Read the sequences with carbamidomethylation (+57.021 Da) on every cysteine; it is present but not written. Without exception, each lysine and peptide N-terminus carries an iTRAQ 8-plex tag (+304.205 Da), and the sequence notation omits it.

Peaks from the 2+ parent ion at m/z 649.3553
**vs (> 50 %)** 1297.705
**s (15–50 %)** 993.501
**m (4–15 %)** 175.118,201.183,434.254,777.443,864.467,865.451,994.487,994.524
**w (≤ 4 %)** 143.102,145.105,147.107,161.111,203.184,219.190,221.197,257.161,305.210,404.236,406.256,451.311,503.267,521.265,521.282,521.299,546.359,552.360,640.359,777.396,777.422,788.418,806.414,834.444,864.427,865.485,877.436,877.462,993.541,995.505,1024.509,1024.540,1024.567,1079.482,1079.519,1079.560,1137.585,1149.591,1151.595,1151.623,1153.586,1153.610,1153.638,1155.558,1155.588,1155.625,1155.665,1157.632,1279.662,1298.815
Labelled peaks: 175.12: y(1), 777.42: y(7), 864.47: y(8), 434.25: b(1), 521.28: b(2), 806.41: b(5), 877.46: b(6), 1024.54: b(7), 257.16: y(2)-NH3, 404.24: y(3)-NH3, 788.42: b(5)-H2O, 406.26: a(1), 640.36: parent-H2O++, 1297.71: parent, 305.21: intact tag
Likeliest peptide: ESPTSAFVR 0.99
Molecular formula: C50[13C]7H92N15[15N]O18
Calculated monoisotopic mass: 1296.6981 Da
Error: -1.6 ppm
Explained intensity: 58%
Bond coverage: 6 of 8
Neutral mass: 1296.696 Da

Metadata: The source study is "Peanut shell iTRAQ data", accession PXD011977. Sample species: Arachis hypogaea. Sample conditions: run type: fraction series; material: shell; extract: high-pH reversed-phase peptide fraction; itraq channels: mixed treatment conditions. Protease for the digest: trypsin. Source instrument: TripleTOF 5600.